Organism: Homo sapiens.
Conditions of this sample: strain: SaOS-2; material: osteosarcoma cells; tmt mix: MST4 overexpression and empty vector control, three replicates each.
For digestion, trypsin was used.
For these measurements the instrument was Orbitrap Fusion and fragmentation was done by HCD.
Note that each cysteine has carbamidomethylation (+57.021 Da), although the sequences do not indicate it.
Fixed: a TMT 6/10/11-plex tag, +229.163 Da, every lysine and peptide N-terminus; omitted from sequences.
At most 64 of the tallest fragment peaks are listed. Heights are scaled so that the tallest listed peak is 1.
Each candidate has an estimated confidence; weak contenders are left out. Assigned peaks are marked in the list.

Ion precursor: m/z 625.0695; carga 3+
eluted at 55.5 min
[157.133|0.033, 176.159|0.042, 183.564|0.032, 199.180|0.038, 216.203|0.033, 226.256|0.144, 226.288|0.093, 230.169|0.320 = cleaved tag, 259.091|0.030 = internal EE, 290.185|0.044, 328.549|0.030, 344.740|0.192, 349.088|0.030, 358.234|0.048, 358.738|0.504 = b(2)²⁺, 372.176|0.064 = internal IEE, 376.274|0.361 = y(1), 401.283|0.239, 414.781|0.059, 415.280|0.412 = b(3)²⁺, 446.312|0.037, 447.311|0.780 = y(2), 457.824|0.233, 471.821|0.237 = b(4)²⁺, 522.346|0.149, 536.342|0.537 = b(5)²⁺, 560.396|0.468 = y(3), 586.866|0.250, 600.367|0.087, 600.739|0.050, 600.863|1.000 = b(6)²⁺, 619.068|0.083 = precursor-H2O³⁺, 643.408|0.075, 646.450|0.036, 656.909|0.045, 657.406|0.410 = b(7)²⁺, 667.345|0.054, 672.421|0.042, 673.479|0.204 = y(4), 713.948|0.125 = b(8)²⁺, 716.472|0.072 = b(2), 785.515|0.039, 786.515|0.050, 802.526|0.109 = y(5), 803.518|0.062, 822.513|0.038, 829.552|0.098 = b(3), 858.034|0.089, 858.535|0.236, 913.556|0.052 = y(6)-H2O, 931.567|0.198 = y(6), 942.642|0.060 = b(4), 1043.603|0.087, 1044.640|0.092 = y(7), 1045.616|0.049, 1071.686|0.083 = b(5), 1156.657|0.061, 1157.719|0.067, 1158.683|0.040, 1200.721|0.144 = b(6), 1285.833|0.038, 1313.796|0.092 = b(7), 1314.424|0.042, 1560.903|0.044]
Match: KELIEELIAK, secure
Modified residues: only the fixed ones | Molecular formula: C78[13C]12H156N15[15N]3O23 | Residues whose order the peaks leave open: K1-E2